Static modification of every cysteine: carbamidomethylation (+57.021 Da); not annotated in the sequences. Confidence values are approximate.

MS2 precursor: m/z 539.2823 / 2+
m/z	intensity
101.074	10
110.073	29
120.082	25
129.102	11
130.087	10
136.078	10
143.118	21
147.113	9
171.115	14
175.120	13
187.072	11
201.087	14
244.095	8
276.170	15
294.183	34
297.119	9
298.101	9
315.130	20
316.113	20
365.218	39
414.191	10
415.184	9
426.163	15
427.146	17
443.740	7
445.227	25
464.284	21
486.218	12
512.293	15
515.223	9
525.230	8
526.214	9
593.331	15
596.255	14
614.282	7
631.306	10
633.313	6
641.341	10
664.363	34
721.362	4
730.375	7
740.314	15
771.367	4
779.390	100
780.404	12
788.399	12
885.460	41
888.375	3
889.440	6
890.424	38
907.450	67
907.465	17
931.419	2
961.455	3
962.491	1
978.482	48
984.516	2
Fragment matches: y1 +K = 147.113, y2 +F = 294.183, y3 +A = 365.218, y4 +V = 464.284, y5 +E = 593.331, y6 +A = 664.363, y7 +D = 779.390, y8 +Q = 907.450, y9 +A = 978.482, b2 +VA = 171.115, b4 +QD = 414.191, b6 +AE = 614.282, y1-H2O = 129.102, y1-NH3 = 130.087, y2-H2O = 276.170, y8-H2O = 889.440, y8-NH3 = 890.424, y8-H2O++ = 445.227, y9-NH3 = 961.455, a2 = 143.118, int(DA) = 187.072, int(AE) = 201.087, int(QD) = 244.095, int(DAE-H2O) = 298.101, int(AQD) = 315.130, int(DAE) = 316.113, int(DAEV) = 415.184, immonium F = 120.082
Peptide candidates: {"VAQDAEVAFK": "confident"}
Chemical formula: C48H76N12O16
Theoretical neutral mass: 1076.5502 Da
Mass error: -0.2 ppm
Explained intensity: 66%
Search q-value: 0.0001
Measured neutral mass: 1076.550 Da

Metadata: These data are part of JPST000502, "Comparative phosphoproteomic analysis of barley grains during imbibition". The study asks how after-ripening, which reduces grain dormancy, changes phosphosignaling in barley embryos during water imbibition. Freshly harvested and after-ripened half-grains were imbibed for 0, 1, 3 and 10 h, and the phosphoproteomes of the dissected embryos were compared. Experimental condition: organism: Hordeum vulgare; strain: Golden Promise; material: embryo; extract: phosphopeptide enrichment (HAMMOC, titania). Digestion protease: trypsin. What were the spectra measured on? TripleTOF 5600.